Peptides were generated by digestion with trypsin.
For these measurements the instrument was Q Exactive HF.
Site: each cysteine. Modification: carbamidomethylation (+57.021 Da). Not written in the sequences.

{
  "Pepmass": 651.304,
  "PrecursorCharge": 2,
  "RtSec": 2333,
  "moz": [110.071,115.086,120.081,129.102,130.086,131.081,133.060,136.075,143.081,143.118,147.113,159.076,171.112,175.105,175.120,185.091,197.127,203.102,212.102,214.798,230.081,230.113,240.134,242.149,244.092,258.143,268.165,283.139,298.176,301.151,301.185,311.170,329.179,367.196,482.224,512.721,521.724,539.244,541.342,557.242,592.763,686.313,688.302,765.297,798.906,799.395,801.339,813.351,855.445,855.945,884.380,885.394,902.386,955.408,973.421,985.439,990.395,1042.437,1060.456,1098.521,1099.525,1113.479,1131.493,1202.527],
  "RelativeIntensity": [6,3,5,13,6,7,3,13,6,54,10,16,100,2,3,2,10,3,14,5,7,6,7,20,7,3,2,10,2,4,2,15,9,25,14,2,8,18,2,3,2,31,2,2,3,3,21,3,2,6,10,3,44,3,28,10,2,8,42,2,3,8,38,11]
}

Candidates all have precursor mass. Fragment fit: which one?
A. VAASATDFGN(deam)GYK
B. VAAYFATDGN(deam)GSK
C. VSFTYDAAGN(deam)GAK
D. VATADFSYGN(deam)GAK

Selected: A, VAASATDFGN(deam)GYK. Matching the b and y ions to the spectrum gives 14 for A, 6 for B, 2 for C and 4 for D.

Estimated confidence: 0.99
Assigned peaks: b2 171.112 | a2 143.118 | y8 902.386 | y10 1060.456 | y11 1131.493 | y6 686.313 | y9 973.421 | y3 367.196 | y7 801.339 | b3 242.149 | y5 539.244 | int. AS 159.076 | b4-H2O 311.170 | y4 482.224 | int. AAS-H2O 212.102 | y1-H2O 129.102 | imm(Y) 136.075 | y12 1202.527 | y8-H2O 884.380 | y1 147.113 | b4 329.179 | y10-H2O++ 521.724 | y11-H2O 1113.479 | y10-H2O 1042.437 | int. AS-CO 131.081 | int. AA 143.081 | int. AAS 230.113 | y1-NH3 130.086 | imm(F) 120.081 | int. AASA 301.151 | y9-H2O 955.408 | int. AA-CO 115.086 | y11-H2O++ 557.242 | a4 301.185 | y12-H2O++ 592.763